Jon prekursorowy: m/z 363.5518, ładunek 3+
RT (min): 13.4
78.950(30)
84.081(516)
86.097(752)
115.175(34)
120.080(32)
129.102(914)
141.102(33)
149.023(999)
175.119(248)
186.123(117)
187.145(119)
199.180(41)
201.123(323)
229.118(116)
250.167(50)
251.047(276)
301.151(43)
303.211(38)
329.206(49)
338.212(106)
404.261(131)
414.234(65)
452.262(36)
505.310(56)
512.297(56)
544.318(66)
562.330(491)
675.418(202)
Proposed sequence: GKDLIGTTKR
Est. probability: 99%
Modifications: none
Theoretical neutral mass: 1087.6350 Da
Bonds covered: 8 of 9
Observed mass: 1087.634 Da
Order not shown by the fragments: G1-K2
Peak labels:
84.081 imm(K-NH3)
86.097 imm(L/I)
175.119 y_1
186.123 b_2
201.123 DL-CO internal
229.118 DL internal
301.151 b_3
303.211 y_2
329.206 y_6-H2O 2+
338.212 y_6 2+
404.261 y_3
414.234 b_4
452.262 y_8 2+
505.310 y_4
544.318 y_5-H2O
562.330 y_5
675.418 y_6

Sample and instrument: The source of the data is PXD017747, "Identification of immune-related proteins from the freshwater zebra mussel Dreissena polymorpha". The biological material was derived from Dreissena polymorpha. Cleaved with trypsin. Recorded on Q Exactive HF.